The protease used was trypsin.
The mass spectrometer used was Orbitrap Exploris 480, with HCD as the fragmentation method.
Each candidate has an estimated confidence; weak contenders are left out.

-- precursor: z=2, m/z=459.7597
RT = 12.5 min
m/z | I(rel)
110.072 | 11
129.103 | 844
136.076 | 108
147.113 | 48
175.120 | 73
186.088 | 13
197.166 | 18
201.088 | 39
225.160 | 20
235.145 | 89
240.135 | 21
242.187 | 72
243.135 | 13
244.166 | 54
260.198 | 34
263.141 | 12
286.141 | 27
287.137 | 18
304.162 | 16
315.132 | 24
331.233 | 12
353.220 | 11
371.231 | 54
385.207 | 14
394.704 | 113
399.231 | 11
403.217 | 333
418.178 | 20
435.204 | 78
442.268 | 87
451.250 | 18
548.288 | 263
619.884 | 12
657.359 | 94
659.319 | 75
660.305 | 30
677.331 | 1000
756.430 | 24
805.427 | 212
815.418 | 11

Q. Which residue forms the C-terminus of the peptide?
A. R = arginine.

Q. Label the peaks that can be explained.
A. y1 +R (175.120), y2 +E (304.162), y3 +M (435.204), y4 +L (548.288), y5 +E (677.331), y6 +K (805.427), y6++ (403.217), b2 +IK (242.187), b3 +E (371.231), y2-NH3 (287.137), y3-NH3 (418.178), y5-H2O (659.319), y5-NH3 (660.305), y6-NH3++ (394.704), b2-NH3 (225.160), b3-H2O (353.220), prec-NH3++ (451.250), internal EL (243.135)

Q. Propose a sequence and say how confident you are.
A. IKELMER
Match probability: 99%
Competing matches: none found

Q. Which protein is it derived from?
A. Small ribosomal subunit protein uS4 (rpsD, A0A6N7ILT8, Desulfofundulus thermobenzoicus), residues 157 to 163 (not unique: other genes encoding it, 1).

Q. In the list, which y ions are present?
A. y1, y2, y3, y4, y5 and y6.

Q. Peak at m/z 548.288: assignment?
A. Assignment for m/z 548.288: y4, i.e. the last 4 residues (LMER), charge 1+.

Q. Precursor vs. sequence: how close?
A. Compared with the calculated m/z (459.7575), the error amounts to +4.8 ppm.